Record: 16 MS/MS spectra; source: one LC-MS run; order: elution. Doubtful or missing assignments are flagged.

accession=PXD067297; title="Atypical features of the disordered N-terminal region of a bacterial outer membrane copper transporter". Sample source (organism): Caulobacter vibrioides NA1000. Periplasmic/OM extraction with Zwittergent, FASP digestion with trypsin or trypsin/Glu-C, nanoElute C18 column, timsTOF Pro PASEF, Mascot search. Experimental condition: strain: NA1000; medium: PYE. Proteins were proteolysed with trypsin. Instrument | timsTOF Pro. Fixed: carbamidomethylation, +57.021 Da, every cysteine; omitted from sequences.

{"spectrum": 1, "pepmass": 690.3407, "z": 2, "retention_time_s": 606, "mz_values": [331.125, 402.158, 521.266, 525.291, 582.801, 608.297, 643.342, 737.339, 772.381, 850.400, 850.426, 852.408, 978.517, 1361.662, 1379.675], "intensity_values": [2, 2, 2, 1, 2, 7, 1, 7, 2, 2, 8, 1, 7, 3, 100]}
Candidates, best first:
- TNDAKLESTSTGR [secure, 99%]
PTMs: none
Precursor error: -1.4 ppm
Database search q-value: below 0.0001
Residues whose order the peaks leave open: T1-N2, T9-R13
Annotated peaks: y5 at 521.266 | y6 at 608.297 | y7 at 737.339 | y8 at 850.426 | y9 at 978.517 | y11²⁺ at 582.801 | b3 at 331.125 | b4 at 402.158 | b6 at 643.342 | b7 at 772.381 | precursor at 1379.675

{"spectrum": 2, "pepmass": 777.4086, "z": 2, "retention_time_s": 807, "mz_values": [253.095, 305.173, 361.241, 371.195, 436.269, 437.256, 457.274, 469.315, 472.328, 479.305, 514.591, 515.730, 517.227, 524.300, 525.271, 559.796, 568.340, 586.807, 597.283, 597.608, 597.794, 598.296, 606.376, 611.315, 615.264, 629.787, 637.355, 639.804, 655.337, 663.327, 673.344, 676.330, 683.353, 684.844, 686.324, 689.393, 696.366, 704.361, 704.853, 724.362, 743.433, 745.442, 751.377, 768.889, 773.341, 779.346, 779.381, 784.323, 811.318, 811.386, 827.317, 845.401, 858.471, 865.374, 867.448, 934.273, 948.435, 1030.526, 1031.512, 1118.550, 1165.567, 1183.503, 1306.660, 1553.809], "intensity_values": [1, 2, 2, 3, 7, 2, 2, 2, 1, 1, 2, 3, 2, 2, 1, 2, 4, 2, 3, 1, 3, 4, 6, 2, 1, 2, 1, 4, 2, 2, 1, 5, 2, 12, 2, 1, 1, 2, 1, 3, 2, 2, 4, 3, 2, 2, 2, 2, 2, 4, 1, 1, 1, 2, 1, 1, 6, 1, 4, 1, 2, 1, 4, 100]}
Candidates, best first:
- GKHIAVHDGDYITK [secure, 99%]
PTMs: none
Precursor error: +1.8 ppm
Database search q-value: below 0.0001
Residues whose order the peaks leave open: G1-K2, H3-I4, A5-V6, G9-D10
Annotated peaks: y3 at 361.241 | y4 at 524.300 | y6 at 696.366 | y7 at 811.386 | y8 at 948.435 | y10 at 1118.550 | y12²⁺ at 684.844 | b4 at 436.269 | b6 at 606.376 | b7 at 743.433 | b8 at 858.471 | b10 at 1030.526 | b11²⁺ at 597.283 | b12 at 1306.660 | b13²⁺ at 704.361 | y12-NH3²⁺ at 676.330 | b3-H2O at 305.173 | precursor-NH3²⁺ at 768.889 | precursor at 1553.809

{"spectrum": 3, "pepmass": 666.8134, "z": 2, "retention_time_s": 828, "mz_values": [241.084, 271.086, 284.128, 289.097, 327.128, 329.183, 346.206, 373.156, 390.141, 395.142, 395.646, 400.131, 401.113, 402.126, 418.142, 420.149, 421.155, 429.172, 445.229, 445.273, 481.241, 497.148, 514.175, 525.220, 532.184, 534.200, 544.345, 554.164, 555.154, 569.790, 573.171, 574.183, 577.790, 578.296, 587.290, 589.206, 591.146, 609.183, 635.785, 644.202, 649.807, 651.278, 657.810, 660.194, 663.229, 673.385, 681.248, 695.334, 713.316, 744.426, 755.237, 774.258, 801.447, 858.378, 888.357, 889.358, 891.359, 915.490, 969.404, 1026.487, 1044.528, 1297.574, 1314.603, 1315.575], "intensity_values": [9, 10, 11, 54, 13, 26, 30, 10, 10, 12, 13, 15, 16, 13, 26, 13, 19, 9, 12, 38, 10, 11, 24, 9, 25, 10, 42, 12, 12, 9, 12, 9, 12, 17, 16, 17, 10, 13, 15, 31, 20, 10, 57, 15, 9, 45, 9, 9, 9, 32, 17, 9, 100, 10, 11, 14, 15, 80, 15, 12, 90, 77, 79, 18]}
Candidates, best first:
- CQENGAEVVQAK [secure, 99%]
PTMs: only the fixed ones
Precursor error: -1.3 ppm
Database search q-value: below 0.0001
Residues whose order the peaks leave open: C1-Q2, Q10-K12
Annotated peaks: y3 at 346.206 | y4 at 445.273 | y5 at 544.345 | y6 at 673.385 | y7 at 744.426 | y8 at 801.447 | y9 at 915.490 | y10 at 1044.528 | b2 at 289.097 | b3 at 418.142 | b4 at 532.184 | b5 at 589.206 | b8 at 888.357 | y3-NH3 at 329.183 | y11-H2O²⁺ at 577.790 | y11-NH3²⁺ at 578.296 | b2-H2O at 271.086 | b3-H2O at 400.131 | b3-NH3 at 401.113 | b4-H2O at 514.175 | b9-H2O at 969.404 | a3 at 390.141 | precursor-H2O²⁺ at 657.810 | int. QENG at 429.172

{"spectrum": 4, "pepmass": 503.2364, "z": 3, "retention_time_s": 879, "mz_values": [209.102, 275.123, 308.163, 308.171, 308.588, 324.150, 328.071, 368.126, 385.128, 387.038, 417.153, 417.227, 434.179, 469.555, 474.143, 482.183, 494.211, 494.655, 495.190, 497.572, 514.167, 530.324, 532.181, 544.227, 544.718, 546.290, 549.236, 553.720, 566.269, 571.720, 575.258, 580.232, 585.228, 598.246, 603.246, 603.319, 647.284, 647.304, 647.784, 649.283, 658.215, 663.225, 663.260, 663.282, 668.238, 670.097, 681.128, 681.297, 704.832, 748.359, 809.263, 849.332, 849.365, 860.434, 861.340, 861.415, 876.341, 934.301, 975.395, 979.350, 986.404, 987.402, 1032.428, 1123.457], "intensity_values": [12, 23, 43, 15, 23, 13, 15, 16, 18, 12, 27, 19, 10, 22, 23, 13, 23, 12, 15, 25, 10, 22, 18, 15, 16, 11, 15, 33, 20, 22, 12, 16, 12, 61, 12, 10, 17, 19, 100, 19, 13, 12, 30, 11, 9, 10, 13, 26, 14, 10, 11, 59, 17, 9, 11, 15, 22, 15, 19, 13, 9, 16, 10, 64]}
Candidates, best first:
- TLVAHHWDNDGDK [secure, 99%]
PTMs: none
Precursor error: +1.5 ppm
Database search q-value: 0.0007
Residues whose order the peaks leave open: V3-A4, D8-D12
Annotated peaks: y6 at 663.260 | y7 at 849.332 | y8 at 986.404 | y9 at 1123.457 | y11²⁺ at 647.284 | y12³⁺ at 469.555 | b12²⁺ at 681.297 | y9-NH3²⁺ at 553.720

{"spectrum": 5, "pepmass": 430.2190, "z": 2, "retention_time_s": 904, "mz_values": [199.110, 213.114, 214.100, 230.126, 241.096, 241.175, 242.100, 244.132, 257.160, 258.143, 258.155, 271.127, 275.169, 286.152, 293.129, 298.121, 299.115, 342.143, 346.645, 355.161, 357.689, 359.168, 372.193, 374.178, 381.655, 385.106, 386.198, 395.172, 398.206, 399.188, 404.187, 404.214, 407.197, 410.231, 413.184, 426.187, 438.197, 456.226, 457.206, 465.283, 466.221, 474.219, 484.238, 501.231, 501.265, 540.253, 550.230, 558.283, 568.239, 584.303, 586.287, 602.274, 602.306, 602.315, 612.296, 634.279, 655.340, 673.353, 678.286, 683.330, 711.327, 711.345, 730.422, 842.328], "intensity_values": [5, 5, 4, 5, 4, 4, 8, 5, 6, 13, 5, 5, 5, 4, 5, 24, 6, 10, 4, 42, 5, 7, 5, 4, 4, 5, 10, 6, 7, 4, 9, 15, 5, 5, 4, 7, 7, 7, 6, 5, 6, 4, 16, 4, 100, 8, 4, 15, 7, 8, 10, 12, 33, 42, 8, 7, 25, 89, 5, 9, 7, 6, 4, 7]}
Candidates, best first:
- WATPEQK [secure, 99%]
PTMs: none
Precursor error: -0.1 ppm
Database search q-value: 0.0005
Residues whose order the peaks leave open: Q6-K7
Annotated peaks: y2 at 275.169 | y3 at 404.214 | y4 at 501.265 | y5 at 602.315 | y6 at 673.353 | b3 at 359.168 | b4 at 456.226 | y2-H2O at 257.160 | y2-NH3 at 258.143 | y3-H2O at 386.198 | y4-NH3 at 484.238 | y5-H2O at 584.303 | y6-H2O at 655.340 | a2 at 230.126 | int. PEQ at 355.161 | int. ATPE at 399.188

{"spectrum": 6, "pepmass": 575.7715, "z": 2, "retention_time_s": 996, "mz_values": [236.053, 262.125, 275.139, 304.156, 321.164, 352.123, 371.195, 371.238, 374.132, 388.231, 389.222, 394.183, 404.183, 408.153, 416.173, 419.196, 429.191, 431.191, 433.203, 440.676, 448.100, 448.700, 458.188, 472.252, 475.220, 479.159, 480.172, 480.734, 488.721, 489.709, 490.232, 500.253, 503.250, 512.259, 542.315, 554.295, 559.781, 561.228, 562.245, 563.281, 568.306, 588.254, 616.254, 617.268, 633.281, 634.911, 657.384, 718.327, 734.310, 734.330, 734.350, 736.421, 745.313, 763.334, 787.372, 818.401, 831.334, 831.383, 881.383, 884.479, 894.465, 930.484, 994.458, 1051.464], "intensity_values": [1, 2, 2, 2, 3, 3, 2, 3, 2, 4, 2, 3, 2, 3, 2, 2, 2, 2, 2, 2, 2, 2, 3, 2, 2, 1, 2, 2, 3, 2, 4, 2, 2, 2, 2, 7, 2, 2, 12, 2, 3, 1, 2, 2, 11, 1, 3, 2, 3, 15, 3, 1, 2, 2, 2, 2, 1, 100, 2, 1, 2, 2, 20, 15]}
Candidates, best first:
- VGYPTAEEER [secure, 99%]
PTMs: none
Precursor error: -1.5 ppm
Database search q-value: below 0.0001
Residues whose order the peaks leave open: G2-Y3, E8-R10
Annotated peaks: y3 at 433.203 | y4 at 562.245 | y5 at 633.281 | y6 at 734.330 | y7 at 831.383 | y9 at 1051.464 | y3-NH3 at 416.173 | y5-NH3 at 616.254 | y8-H2O²⁺ at 488.721 | b5-H2O at 500.253

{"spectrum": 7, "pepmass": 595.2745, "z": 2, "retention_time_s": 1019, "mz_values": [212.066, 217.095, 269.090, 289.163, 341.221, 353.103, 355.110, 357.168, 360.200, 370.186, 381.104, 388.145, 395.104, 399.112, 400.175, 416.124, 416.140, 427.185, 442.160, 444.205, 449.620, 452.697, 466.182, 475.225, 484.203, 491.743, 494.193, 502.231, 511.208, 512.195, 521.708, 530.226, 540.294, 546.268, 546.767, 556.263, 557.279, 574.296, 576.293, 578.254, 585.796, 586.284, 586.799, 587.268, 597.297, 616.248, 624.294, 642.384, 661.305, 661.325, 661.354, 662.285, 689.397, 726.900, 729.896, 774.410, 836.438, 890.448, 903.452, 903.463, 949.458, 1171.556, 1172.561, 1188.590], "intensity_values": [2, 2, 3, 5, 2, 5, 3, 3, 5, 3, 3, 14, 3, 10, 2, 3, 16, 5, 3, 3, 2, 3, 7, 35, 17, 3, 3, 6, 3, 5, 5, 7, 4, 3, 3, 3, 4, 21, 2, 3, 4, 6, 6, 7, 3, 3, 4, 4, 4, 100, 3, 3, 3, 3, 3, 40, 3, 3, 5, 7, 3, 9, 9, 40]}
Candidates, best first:
- GDNEISVDANR [secure, 99%]
PTMs: none
Precursor error: -2.2 ppm
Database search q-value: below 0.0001
Residues whose order the peaks leave open: G1-N3, N10-R11
Annotated peaks: y2 at 289.163 | y3 at 360.200 | y4 at 475.225 | y5 at 574.296 | y6 at 661.325 | y7 at 774.410 | y8 at 903.452 | b4 at 416.140 | b6 at 616.248 | b3-H2O at 269.090 | b4-NH3 at 399.112 | b5-H2O at 511.208 | b5-NH3 at 512.195 | a4 at 388.145 | int. NEIS at 444.205

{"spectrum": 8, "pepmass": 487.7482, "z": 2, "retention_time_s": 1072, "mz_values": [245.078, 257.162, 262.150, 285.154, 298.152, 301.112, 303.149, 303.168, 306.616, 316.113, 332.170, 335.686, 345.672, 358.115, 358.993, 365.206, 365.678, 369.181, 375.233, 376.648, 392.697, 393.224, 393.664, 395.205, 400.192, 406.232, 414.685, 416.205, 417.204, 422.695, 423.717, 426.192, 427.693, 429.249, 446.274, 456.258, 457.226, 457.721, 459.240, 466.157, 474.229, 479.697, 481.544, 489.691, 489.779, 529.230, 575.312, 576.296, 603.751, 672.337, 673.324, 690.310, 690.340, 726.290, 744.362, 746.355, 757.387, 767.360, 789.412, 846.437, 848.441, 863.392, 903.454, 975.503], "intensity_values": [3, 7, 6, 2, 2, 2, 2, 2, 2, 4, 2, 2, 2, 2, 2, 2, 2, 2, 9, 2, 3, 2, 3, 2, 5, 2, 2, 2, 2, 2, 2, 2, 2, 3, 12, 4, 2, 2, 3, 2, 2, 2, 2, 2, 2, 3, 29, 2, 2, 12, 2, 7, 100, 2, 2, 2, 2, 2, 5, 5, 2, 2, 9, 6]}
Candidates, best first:
- AGGVDEALSR [secure, 99%]
PTMs: none
Precursor error: -1.1 ppm
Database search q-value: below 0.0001
Residues whose order the peaks leave open: S9-R10
Annotated peaks: y2 at 262.150 | y3 at 375.233 | y4 at 446.274 | y5 at 575.312 | y6 at 690.340 | y6²⁺ at 345.672 | y7 at 789.412 | y7²⁺ at 395.205 | y8 at 846.437 | y8²⁺ at 423.717 | y9 at 903.454 | b4 at 285.154 | b6 at 529.230 | y4-NH3 at 429.249 | y6-H2O at 672.337 | int. DE at 245.078 | int. DEA at 316.113

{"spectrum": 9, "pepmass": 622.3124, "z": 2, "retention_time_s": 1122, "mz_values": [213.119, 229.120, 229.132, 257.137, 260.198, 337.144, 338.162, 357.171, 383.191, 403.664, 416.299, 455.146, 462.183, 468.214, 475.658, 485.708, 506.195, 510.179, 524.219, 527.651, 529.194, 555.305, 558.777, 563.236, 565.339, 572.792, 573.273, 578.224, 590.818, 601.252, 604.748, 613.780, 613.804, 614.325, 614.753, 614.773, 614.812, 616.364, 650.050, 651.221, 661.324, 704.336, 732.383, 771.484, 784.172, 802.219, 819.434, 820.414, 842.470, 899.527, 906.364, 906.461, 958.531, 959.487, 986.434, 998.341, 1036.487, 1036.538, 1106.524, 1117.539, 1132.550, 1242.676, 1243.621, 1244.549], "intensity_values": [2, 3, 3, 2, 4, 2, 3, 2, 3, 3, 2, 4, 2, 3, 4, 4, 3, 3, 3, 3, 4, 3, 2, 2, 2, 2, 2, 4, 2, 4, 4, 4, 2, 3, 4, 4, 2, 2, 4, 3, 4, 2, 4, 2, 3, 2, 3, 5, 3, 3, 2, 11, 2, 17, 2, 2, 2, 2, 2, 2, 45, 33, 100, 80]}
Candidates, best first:
- HFALNAQETGR [uncertain, 60%]
Annotated peaks: y6 at 661.324 | y9 at 959.487 | y5-NH3 at 573.273 | b3-H2O at 338.162 | b7-NH3²⁺ at 383.191 | a2 at 257.137 | precursor-NH3²⁺ at 613.804 | precursor at 1243.621

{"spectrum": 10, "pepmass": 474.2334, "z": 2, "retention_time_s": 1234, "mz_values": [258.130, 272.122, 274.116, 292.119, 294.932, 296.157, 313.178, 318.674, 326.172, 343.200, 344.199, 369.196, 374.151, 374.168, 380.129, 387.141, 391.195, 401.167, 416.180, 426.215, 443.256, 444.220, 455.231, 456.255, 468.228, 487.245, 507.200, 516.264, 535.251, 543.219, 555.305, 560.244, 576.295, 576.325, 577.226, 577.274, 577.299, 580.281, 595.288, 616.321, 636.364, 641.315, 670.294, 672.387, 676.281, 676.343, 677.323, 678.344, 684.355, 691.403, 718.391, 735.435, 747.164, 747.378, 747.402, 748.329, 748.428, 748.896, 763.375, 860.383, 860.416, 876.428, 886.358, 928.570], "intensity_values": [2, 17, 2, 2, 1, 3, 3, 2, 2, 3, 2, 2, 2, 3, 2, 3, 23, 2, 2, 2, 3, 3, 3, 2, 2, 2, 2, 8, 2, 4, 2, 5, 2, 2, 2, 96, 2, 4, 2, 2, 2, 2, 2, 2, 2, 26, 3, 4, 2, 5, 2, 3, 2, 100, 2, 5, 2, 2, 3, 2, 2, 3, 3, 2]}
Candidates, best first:
- AEAVWSER [secure, 99%]
PTMs: none
Precursor error: +1.5 ppm
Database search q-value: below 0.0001
Residues whose order the peaks leave open: S6-R8
Annotated peaks: y3 at 391.195 | y4 at 577.274 | y5 at 676.343 | y6 at 747.378 | y7 at 876.428 | b3 at 272.122 | y3-NH3 at 374.168 | y4-NH3 at 560.244

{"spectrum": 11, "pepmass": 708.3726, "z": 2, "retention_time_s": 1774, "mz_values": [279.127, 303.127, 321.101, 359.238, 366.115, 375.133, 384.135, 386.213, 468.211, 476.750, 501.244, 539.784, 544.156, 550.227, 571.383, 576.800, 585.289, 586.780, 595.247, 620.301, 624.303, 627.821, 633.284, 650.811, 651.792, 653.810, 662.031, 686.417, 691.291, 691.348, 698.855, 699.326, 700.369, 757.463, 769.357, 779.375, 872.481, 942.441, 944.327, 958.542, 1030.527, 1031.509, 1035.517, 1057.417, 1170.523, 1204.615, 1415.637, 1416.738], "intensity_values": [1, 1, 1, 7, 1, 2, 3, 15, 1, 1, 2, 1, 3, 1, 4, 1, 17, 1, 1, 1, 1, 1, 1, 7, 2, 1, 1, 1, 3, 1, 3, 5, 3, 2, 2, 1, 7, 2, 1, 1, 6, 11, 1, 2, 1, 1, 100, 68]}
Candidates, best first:
- ALGQLFERDPNR [uncertain, 60%]
Annotated peaks: y3 at 386.213 | y4 at 501.244 | b9 at 1030.527 | y6-NH3 at 769.357

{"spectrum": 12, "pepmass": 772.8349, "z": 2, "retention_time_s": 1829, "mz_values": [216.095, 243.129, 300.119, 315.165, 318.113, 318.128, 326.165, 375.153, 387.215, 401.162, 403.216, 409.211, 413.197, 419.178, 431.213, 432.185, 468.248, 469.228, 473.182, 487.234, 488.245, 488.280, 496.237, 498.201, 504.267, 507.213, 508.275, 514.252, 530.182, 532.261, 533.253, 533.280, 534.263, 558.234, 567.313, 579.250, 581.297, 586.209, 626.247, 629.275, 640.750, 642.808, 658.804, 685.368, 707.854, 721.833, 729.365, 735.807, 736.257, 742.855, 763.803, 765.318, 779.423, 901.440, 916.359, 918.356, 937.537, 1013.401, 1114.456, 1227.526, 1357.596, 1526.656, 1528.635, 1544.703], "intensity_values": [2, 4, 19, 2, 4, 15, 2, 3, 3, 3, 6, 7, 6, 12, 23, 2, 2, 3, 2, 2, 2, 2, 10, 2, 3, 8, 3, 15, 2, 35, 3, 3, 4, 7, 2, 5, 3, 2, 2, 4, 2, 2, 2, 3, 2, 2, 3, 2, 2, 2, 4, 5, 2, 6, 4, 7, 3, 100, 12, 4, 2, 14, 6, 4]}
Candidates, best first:
- STELTPGDDYGMMK [probable, 90%]
PTMs: none
Precursor error: +1.2 ppm
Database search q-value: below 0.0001
Residues whose order the peaks leave open: S1-E3, G7-D9, Y10-K14
Annotated peaks: y5 at 629.275 | y8 at 916.359 | y9 at 1013.401 | y9²⁺ at 507.213 | y10 at 1114.456 | y11 at 1227.526 | b3 at 318.128 | b4 at 431.213 | b5 at 532.261 | y9-H2O²⁺ at 498.201 | b3-H2O at 300.119 | b4-H2O at 413.197 | b5-H2O at 514.252 | a4 at 403.216 | a5 at 504.267

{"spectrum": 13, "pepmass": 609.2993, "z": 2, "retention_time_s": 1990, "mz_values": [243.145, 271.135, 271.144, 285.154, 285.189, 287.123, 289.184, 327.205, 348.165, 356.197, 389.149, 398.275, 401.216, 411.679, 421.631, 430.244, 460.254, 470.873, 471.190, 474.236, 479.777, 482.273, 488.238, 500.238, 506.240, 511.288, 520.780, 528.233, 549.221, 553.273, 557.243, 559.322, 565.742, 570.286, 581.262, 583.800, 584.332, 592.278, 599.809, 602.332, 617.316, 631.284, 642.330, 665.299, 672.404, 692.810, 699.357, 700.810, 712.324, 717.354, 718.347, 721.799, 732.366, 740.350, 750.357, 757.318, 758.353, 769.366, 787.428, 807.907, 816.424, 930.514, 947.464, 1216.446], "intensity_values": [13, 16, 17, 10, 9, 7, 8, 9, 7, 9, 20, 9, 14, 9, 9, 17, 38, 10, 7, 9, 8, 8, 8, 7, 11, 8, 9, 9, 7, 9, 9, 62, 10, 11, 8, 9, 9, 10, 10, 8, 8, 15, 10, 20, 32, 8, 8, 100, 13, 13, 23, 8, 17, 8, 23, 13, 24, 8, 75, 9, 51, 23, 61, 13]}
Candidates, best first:
- GGGVCDIVLGDR [probable, 90%]
PTMs: only the fixed ones
Precursor error: -2.4 ppm
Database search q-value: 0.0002
Residues whose order the peaks leave open: G1-V4, L9-R12
Annotated peaks: y4 at 460.254 | y5 at 559.322 | y6 at 672.404 | y7 at 787.428 | y8 at 947.464 | y8²⁺ at 474.236 | b4 at 271.144 | b8 at 758.353 | a4 at 243.145 | int. CDI at 389.149
Probably mixed in: TGQLVDATPWK [z=2] - y3 at 430.244 | y5 at 602.332 | y6 at 717.354 | y7 at 816.424

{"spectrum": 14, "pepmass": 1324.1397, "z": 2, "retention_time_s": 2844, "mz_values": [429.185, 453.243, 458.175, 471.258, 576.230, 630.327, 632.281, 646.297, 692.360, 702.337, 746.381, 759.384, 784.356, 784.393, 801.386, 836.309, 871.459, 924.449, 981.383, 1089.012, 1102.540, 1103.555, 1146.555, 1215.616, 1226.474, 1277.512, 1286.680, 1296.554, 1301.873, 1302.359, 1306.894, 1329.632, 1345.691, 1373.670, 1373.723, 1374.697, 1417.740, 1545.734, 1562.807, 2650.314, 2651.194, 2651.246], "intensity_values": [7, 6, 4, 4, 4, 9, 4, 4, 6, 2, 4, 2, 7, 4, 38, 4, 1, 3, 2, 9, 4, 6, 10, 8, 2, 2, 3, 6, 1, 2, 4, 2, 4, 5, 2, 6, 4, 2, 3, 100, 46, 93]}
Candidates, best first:
- GVTVNCVAPGFIASPMTDALNEQQK [probable, 90%]
PTMs: only the fixed ones
Precursor error: -5.0 ppm
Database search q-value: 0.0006
Residues whose order the peaks leave open: G1-N5, C6-A8, P9-F11, P15-A19, L20-K25
Annotated peaks: y6 at 759.384 | y14 at 1545.734 | y20²⁺ at 1089.012 | b5 at 471.258 | b8 at 801.386 | b11 at 1102.540 | b12 at 1215.616 | b13 at 1286.680 | b14 at 1373.670 | b5-H2O at 453.243 | b8-NH3 at 784.356 | a14 at 1345.691

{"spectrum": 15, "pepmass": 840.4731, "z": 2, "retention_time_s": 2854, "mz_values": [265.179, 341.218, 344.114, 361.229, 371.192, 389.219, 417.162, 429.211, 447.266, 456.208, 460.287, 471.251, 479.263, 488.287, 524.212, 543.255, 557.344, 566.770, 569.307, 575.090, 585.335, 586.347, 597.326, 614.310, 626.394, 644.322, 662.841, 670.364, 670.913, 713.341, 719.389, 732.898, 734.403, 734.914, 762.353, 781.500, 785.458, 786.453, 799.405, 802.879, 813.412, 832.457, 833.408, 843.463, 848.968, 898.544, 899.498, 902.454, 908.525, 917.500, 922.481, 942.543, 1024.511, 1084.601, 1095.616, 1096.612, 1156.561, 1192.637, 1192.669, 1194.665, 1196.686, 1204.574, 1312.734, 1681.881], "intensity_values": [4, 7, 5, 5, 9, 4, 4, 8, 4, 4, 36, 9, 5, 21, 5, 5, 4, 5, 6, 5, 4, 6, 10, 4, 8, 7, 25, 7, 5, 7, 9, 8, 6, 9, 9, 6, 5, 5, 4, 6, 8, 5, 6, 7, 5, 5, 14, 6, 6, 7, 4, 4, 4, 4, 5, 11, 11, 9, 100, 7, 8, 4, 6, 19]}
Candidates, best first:
- VLGAFPPVGGEPLSIAR [probable, 90%]
PTMs: none
Precursor error: -5.4 ppm
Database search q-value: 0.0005
Residues whose order the peaks leave open: V1-L2, G3-A4, P7-V8, E11-R17
Annotated peaks: y7 at 785.458 | y9 at 899.498 | y11 at 1095.616 | y12 at 1192.669 | y13²⁺ at 670.364 | y15²⁺ at 734.403 | b4 at 341.218 | b5 at 488.287 | b6 at 585.335 | a6 at 557.344 | int. LGAF at 389.219

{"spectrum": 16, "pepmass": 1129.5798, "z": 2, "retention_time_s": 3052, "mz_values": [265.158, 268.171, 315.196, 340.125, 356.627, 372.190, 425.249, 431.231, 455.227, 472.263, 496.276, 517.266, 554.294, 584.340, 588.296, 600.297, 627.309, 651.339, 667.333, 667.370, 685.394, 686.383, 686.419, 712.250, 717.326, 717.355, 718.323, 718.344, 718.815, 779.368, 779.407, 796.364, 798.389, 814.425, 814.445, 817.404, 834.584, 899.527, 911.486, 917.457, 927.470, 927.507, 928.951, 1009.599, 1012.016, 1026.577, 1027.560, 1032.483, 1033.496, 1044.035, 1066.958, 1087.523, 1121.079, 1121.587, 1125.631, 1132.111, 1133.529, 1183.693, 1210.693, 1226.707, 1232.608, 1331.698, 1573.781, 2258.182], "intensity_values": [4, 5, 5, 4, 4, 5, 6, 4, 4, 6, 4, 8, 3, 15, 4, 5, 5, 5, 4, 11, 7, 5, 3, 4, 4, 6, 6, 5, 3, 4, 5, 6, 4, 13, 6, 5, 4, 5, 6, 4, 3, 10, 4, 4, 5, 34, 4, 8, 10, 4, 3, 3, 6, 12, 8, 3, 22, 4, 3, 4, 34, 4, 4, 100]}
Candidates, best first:
- VANSVLTELVVTDSIEASDPAK [probable, 90%]
PTMs: none
Precursor error: -10.6 ppm
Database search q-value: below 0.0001
Residues whose order the peaks leave open: V1-S4, V5-L6, S14-I15, S18-K22
Annotated peaks: y5 at 517.266 | y6 at 588.296 | y7 at 717.355 | y9 at 917.457 | y10 at 1032.483 | y11 at 1133.529 | y12 at 1232.608 | y15 at 1573.781 | b4 at 372.190 | b6 at 584.340 | b7 at 685.394 | b8 at 814.425 | b9 at 927.507 | b10 at 1026.577 | b11 at 1125.631 | b12 at 1226.707 | b7-H2O at 667.370 | precursor-NH3²⁺ at 1121.079 | precursor at 2258.182 | precursor-NH3²⁺ M+1 at 1121.587